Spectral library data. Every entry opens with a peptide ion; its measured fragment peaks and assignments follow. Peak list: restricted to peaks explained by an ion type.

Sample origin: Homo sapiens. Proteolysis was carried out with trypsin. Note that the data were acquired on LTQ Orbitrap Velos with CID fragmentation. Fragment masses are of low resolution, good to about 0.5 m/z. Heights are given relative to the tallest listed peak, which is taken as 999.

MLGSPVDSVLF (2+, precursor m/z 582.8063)
166.05 73 <y1>
279.24 171 <y2>
389.19 72 <b4>
465.31 46 <y4>
469.22 45 <b5-NH3>
567.44 67 <b6-H2O>
573.83 84 <p-H2O^2>
700.38 69 <b7>
776.49 133 <y7>
787.46 50 <b8>
868.41 81 <b9-H2O>
886.42 663 <b9>
981.46 94 <b10-H2O>
999.51 999 <b10>
1000.55 73 <b10 M+1>
Match confidence: near certain, 99%

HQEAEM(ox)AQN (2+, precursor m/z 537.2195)
243.15 80 <y2-H2O>
244.16 83 <y2-NH3>
315.18 70 <y3-NH3>
332.18 104 <y3>
371.93 125 <b6^2>
407.20 289 <b7^2>
466.39 94 <b4>
471.35 999 <b8^2>
479.19 134 <y4>
528.07 517 <p-H2O^2>
595.34 223 <b5>
596.36 68 <b5 M+1>
742.32 439 <b6>
743.31 227 <b6 M+1>
813.42 373 <b7>
814.42 132 <b7 M+1>
941.46 847 <b8>
942.45 311 <b8 M+1>
Match confidence: near certain, 99%